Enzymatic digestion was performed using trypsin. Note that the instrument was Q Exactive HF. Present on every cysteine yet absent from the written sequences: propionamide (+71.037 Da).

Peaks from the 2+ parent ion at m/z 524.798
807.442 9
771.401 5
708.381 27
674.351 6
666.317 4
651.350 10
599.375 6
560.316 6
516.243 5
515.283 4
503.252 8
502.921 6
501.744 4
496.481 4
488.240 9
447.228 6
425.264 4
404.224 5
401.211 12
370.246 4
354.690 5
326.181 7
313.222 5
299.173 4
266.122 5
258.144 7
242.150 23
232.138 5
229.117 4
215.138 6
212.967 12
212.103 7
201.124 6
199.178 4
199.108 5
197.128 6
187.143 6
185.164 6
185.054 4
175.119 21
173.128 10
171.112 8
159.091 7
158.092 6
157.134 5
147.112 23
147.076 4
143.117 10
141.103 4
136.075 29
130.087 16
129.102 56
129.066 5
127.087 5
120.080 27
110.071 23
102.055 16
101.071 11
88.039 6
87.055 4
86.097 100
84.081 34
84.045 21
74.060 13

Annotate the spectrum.
mz,ion
86.097,imm. L/I
708.381,y6
242.150,b3
110.071,imm. H
175.119,y1
84.045,imm. E-H2O
102.055,imm. E
101.071,a2
651.350,y5
807.442,y7
326.181,y5 2+
158.092,y1-NH3
404.224,y7 2+
129.066,b2
354.690,y6 2+
425.264,y3

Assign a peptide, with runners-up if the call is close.
- AGLVGPELHR - 0.98

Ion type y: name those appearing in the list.
y1, y3, y5, y6 and y7.